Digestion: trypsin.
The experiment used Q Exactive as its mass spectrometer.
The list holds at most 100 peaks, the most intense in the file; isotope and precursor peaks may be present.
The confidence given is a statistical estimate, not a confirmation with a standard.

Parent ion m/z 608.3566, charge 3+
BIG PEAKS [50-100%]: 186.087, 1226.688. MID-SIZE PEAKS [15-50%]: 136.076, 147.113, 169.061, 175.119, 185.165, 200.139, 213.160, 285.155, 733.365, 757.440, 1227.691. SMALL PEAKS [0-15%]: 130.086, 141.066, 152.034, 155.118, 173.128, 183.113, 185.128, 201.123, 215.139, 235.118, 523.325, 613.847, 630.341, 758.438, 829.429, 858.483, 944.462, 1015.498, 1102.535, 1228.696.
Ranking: {"GQVLAKPGTITPHTKFK": 0.90}
Modifications: none; Molecular formula: C84H139N23O22; Monoisotopic mass: 1822.0465 Da; Mass error: +0.8 ppm; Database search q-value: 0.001
Peak assignments: b_2 186.087, y_11 1226.688, y_6 757.440, b_2-NH3 169.061, y_11 M+1 1227.691, int. AK 200.139, b_3 285.155, y_1 147.113, int. VL-CO 185.165, int. VL 213.160, y_1-NH3 130.086, int. PH 235.118, y_11 M+2 1228.696, y_7 858.483, y_11++ 613.847, int. LA 185.128, y_6 M+1 758.438, int. TI 215.139, y_4 523.325